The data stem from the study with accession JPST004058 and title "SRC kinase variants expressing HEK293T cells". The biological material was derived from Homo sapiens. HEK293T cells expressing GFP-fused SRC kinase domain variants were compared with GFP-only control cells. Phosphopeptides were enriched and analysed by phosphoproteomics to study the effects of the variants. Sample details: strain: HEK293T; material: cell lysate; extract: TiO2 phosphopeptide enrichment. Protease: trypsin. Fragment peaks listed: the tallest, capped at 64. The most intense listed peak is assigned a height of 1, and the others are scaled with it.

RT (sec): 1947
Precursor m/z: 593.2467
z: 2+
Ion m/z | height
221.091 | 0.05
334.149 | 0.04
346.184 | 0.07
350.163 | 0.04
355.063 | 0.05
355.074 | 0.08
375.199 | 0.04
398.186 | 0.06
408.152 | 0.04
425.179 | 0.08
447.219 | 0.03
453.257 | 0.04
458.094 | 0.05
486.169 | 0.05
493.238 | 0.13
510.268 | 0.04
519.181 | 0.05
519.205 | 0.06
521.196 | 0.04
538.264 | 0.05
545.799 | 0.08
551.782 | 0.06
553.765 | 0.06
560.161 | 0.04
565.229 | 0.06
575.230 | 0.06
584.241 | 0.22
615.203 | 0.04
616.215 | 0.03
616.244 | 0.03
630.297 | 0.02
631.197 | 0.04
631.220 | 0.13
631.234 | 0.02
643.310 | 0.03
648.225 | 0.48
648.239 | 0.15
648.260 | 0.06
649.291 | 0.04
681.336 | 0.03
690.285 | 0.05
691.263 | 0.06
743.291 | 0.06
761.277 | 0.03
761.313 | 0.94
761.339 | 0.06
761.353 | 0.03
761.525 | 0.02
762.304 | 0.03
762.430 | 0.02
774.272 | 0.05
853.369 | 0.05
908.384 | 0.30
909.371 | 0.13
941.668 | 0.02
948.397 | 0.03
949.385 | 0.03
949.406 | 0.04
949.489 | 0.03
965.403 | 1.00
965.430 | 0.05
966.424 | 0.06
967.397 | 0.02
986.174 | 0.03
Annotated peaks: 519.181 [y(3)]; 648.225 [y(4)]; 761.313 [y(5)]; 908.384 [y(6)]; 965.403 [y(7)]; 221.091 [b(2)]; 425.179 [b(4)]; 538.264 [b(5)]; 631.197 [y(4)-NH3]; 743.291 [y(5)-H2O]; 649.291 [b(6)-H2O]; 510.268 [a(5)]; 584.241 [precursor-H2O++]; 447.219 [GFIE internal]; 615.203 [IEY(ph)E internal]
Sequence: GYGFIEY(ph)EK
Posterior probability: 0.99
Modifications: phosphorylation on Y7; Calculated monoisotopic mass: 1184.4791 Da; Mass error: -0.2 ppm; Bonds covered: 5 of 8; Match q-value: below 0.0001; Taxon: Homo sapiens; Stretches of unproven order: G1-Y2, Y7-K9